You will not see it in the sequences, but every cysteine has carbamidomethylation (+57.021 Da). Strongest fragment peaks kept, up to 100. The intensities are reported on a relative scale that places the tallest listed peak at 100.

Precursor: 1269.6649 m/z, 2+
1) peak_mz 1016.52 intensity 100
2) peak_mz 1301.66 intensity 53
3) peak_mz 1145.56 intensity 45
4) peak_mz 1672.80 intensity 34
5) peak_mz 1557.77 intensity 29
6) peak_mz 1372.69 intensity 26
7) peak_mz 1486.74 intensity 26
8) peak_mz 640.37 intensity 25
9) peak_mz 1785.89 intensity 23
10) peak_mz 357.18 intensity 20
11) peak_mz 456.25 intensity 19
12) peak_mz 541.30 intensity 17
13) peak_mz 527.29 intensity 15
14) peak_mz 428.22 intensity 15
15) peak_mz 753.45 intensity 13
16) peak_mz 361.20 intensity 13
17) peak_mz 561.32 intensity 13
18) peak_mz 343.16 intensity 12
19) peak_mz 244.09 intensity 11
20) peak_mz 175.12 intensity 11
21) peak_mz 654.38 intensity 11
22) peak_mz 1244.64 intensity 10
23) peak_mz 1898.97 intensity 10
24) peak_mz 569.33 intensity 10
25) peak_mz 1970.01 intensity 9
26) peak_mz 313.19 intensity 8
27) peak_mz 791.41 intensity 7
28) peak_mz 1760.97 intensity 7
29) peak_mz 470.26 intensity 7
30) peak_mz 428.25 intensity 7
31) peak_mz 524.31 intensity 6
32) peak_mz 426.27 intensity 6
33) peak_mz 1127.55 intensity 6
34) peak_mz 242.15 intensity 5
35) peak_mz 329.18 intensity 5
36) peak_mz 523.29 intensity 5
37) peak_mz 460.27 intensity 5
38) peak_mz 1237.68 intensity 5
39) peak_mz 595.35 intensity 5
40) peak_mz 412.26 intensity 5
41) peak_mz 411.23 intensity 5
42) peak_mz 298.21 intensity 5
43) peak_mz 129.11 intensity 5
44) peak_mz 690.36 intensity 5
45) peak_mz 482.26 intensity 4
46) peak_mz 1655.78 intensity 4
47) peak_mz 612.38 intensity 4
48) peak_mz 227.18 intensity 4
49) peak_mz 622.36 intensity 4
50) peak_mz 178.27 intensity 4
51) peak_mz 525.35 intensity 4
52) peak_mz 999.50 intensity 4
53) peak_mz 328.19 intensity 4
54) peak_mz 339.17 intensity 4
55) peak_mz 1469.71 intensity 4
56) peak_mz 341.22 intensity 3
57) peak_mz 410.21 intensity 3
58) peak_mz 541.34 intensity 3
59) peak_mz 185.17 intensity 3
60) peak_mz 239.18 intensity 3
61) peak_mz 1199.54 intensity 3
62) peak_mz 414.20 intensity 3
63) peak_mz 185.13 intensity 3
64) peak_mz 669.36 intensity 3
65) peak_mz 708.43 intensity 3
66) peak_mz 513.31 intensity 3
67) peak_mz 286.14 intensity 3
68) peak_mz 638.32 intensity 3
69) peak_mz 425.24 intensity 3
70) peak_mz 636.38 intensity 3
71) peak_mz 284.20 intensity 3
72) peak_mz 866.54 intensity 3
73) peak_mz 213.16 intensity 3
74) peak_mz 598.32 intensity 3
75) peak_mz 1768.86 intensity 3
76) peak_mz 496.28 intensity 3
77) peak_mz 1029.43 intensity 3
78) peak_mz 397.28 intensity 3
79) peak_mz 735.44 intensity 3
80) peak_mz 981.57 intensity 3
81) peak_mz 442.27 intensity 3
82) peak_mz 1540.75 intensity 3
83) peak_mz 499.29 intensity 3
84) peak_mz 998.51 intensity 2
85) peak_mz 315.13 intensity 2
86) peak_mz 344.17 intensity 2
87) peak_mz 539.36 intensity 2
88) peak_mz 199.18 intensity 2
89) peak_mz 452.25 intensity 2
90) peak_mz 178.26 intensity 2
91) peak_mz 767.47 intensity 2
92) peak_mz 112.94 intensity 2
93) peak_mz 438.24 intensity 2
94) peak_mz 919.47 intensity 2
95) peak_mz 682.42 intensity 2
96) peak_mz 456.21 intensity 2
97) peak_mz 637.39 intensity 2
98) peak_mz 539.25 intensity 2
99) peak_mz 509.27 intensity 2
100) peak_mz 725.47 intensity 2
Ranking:
1) VLDGAIALLDANAGVEPQTETVWR 0.99
Modifications: none
Precursor mass error: +1.1 ppm
Matched intensity: 74%
Bond coverage: 21 of 23
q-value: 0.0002
Organism: Rhizobium etli
Order taken from the database: V1-L2, G4-A5
Interpreted peaks: 175.12 = y1 | 185.13 = int(AI) | 185.17 = a2 | 199.18 = int(LL-28) | 213.16 = b2 | 227.18 = int(LL) | 242.15 = int(GAI) | 244.09 = int(DGA) | 286.14 = int(LDG) | 298.21 = int(IAL) | 313.19 = int(GAIA) | 328.19 = b3 | 344.17 = y2-17 | 357.18 = int(LDGA) | 361.20 = y2 | 414.20 = int(LDAN) | 428.25 = a5 | 438.24 = b5-18 | 456.21 = int(EPQT) | 456.25 = b5 | 460.27 = y3 | 541.34 = a6 | 561.32 = y4 | 569.33 = b6 | 612.38 = a7 | 622.36 = b7-18 | 640.37 = b7 | 690.36 = y5 | 735.44 = b8-18 | 753.45 = b8 | 791.41 = y6 | 866.54 = b9 | 919.47 = y7 | 981.57 = b10 | 998.51 = y8-18 | 999.50 = y8-17 | 1016.52 = y8 | 1127.55 = y9-18 | 1145.56 = y9 | 1237.68 = b13 | 1244.64 = y10 | 1301.66 = y11 | 1372.69 = y12 | 1469.71 = y13-17 | 1486.74 = y13 | 1540.75 = y14-17 | 1557.77 = y14 | 1655.78 = y15-17 | 1672.80 = y15 | 1768.86 = y16-17 | 1785.89 = y16 | 1898.97 = y17 | 1970.01 = y18

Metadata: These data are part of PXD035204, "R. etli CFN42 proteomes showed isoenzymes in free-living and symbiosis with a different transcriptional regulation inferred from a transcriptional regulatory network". Origin (species): Rhizobium etli CFN 42. Experimental condition: strain: CFN42; material: bacteroids from root nodules; setting: symbiosis with Phaseolus vulgaris; time: 18 days post-inoculation. Digestion was done with trypsin. Which instrument and fragmentation? LTQ and HCD.